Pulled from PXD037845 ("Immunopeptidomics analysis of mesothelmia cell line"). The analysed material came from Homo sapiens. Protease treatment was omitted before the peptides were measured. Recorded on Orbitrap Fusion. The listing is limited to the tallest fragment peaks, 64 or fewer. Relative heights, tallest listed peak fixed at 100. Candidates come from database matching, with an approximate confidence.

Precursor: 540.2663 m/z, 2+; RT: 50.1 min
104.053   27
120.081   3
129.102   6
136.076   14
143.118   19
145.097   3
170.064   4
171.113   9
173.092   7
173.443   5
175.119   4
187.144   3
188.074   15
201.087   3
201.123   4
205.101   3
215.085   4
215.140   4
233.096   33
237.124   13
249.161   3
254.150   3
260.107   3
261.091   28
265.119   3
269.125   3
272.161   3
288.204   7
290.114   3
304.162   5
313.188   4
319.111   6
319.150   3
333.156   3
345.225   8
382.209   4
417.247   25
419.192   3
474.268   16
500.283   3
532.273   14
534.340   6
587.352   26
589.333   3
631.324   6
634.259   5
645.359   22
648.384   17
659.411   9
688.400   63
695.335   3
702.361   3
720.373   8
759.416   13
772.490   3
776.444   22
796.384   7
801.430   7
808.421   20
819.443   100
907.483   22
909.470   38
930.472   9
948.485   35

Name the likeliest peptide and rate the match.
MEMTLERAV
Probability: 99%

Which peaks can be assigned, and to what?
- 104.053: immonium M
- 171.113: y2-H2O
- 187.144: internal-TL-CO
- 215.140: internal-TL
- 233.096: a2
- 261.091: b2
- 345.225: y3
- 474.268: y4
- 500.283: internal-TLER
- 587.352: y5
- 688.400: y6
- 801.430: y7-H2O
- 819.443: y7
- 930.472: y8-H2O
- 948.485: y8